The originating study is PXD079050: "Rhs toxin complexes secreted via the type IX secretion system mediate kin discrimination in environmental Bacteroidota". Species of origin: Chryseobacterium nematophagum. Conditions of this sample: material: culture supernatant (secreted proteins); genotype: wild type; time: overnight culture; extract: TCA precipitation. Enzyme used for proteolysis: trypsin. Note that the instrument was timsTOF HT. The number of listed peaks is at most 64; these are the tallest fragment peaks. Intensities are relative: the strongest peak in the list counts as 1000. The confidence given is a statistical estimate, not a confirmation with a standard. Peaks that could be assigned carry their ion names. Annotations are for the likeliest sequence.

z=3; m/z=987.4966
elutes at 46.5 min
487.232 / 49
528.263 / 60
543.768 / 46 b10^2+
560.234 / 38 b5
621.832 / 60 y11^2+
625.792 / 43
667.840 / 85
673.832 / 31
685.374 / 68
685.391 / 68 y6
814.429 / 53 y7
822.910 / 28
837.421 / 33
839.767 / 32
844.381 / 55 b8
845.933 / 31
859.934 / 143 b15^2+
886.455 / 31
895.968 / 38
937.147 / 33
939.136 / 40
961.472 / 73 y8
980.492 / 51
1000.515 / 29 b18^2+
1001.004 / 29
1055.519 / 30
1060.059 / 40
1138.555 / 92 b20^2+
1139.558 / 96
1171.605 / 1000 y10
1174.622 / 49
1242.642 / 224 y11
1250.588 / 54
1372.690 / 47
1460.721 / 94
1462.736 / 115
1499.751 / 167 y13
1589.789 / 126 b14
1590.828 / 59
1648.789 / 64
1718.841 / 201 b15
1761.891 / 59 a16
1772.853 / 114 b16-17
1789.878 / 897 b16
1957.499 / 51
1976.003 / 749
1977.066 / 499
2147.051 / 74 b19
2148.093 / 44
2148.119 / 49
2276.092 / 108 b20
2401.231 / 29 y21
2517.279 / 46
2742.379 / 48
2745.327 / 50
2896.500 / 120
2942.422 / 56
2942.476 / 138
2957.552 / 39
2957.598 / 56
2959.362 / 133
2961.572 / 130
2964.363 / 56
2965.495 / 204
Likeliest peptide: FPDAEGNIKNYIVQEAPIM[Oxidation]EPELQAK
How sure: strong
Molecular formula: C132H206N32O43S; Explained intensity: 49%; Backbone bonds with an ion: 10 of 25; Precursor neutral mass: 2959.468 Da